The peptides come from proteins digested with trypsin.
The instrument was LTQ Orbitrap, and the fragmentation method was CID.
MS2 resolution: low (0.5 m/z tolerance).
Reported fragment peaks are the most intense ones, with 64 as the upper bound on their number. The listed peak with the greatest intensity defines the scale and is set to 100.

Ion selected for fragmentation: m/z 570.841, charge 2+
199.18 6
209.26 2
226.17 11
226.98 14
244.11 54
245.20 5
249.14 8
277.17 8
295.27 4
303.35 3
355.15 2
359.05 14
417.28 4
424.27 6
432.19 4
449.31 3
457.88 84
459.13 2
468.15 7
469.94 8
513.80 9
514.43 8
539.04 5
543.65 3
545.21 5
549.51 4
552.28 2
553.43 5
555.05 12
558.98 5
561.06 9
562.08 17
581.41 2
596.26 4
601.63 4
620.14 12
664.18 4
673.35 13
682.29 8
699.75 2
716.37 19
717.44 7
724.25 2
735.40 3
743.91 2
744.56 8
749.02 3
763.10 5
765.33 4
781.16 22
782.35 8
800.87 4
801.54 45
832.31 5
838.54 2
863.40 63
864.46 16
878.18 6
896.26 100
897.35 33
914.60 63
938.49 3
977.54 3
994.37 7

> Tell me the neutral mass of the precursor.
1139.667 Da, from (m/z − 1.00728) × 2.

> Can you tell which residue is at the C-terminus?
K (lysine).

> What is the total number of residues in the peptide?
A total of 11 residues.

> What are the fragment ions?
199.18,a2+
209.26,b2-H2O+
226.98,b2+
303.35,y3+
417.28,y4+
457.88,y9++
514.43,y10++
545.21,y5+
562.08,precursor-H2O++
596.26,b6+
673.35,y6+
744.56,y7+
801.54,y8+
838.54,b8+
914.60,y9+
977.54,b10-NH3+

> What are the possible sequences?
IILGAQQNGVK [secure, 99%]

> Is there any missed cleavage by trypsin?
It has none.